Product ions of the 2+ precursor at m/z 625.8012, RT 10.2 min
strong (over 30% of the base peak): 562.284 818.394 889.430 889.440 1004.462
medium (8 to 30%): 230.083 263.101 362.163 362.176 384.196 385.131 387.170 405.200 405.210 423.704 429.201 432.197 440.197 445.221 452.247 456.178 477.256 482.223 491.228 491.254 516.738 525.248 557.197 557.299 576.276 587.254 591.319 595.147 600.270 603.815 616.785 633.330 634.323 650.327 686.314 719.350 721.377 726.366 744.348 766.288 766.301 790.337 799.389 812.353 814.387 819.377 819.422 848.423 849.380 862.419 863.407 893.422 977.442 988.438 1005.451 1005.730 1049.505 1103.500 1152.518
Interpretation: VFDAGQAAETGGK
Estimated confidence: 99%
Mods: none | Calculated monoisotopic mass: 1249.5939 Da | Explained intensity: 31% | Backbone bonds with an ion: 7 of 12 | Neutral mass: 1249.588 Da | Specificity: one end was not made by the enzyme
Peak identities: y5 = 491.254; y6 +A = 562.284; y7 +A = 633.330; y9 +GQ = 818.394; y10 +A = 889.440; y10^2+ = 445.221; y11 +D = 1004.462; y12^2+ +F = 576.276; b3 +VFD = 362.176; y8-NH3 = 744.348; b6-H2O = 600.270

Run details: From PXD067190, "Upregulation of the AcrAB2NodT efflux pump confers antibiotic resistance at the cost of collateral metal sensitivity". Organism(s): Caulobacter vibrioides. The sample: material: whole cells (total protein fraction). Digestion: trypsin. Data were collected on timsTOF Pro.